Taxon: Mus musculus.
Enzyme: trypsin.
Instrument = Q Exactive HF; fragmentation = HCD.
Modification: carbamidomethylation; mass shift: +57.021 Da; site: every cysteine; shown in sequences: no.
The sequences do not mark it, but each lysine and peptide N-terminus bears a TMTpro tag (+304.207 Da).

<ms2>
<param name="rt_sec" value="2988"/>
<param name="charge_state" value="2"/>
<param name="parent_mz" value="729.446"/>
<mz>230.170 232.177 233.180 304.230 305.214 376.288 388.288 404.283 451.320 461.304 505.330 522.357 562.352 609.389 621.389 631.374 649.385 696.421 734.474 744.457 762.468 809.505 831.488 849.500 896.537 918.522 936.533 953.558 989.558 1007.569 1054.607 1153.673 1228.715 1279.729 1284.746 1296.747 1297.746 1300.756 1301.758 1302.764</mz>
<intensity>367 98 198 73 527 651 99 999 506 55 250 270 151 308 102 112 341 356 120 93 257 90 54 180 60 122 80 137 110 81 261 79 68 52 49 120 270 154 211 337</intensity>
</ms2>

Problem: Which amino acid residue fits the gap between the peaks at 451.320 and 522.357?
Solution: Difference 71.037, in line with alanine (A) (residue mass 71.037).

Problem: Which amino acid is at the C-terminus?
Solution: Lysine (K)

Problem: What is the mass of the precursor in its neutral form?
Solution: By the relation M = (m/z − 1.00728) × 2, M is 1456.877 Da.

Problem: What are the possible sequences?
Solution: {"VTGSLSSAK": "very high, 99%"}

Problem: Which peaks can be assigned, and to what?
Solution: intact tag at 305.21 | a1 at 376.29 | b1 at 404.28 | y1 at 451.32 | b2 at 505.33 | y2 at 522.36 | b3 at 562.35 | y3 at 609.39 | a4 at 621.39 | b4-H2O at 631.37 | b4 at 649.39 | y4 at 696.42 | a5 at 734.47 | b5-H2O at 744.46 | b5 at 762.47 | y5 at 809.51 | b6-H2O at 831.49 | b6 at 849.50 | y6 at 896.54 | b7-H2O at 918.52 | b7 at 936.53 | y7 at 953.56 | b8-H2O at 989.56 | b8 at 1007.57 | y8 at 1054.61